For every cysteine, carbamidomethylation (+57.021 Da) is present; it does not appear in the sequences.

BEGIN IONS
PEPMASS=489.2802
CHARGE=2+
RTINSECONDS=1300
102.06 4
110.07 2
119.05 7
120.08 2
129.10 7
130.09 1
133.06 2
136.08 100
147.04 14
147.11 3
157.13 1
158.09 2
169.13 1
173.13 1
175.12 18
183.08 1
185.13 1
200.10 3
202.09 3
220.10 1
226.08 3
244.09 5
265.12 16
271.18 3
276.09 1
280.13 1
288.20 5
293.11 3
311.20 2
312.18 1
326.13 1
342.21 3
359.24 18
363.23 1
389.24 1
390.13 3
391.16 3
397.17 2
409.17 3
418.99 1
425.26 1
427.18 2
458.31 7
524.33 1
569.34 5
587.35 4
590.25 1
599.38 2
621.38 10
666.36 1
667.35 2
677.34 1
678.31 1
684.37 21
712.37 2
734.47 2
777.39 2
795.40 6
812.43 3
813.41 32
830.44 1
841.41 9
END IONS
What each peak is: y1 at 175.12, y2 at 312.18, y3 at 425.26, y4 at 524.33, y5 at 621.38, y5++ at 311.20, y6 at 734.47, b2 at 244.09, y1-NH3 at 158.09, b2-H2O at 226.08, a1 at 102.06, H immonium at 110.07
Plausible peptides:
* ENLPVIHR 0.90
Modifications: none | Error: +0.4 ppm | Matched intensity: 14% | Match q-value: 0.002 | Protein: Bifunctional apolipoprotein N-acyltransferase/polyprenol monophosphomannose synthase (ppm1, O53493) | Protein positions: 623-630 | Organism: Mycobacterium tuberculosis | Measured neutral mass: 976.546 Da | Order not fixed by the main ion series: E1-N2

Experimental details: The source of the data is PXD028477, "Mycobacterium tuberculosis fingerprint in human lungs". Species listed for the study: Homo sapiens and Mycobacterium tuberculosis H37Rv. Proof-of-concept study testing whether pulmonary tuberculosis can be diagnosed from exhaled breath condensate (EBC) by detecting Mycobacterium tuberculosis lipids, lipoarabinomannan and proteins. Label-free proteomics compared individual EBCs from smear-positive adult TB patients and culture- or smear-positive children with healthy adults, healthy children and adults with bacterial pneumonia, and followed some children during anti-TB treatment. Recorded for this sample: material: exhaled breath condensate; extract: total protein, trypsin digest. Enzyme: trypsin. The peptides were measured on Q Exactive HF-X.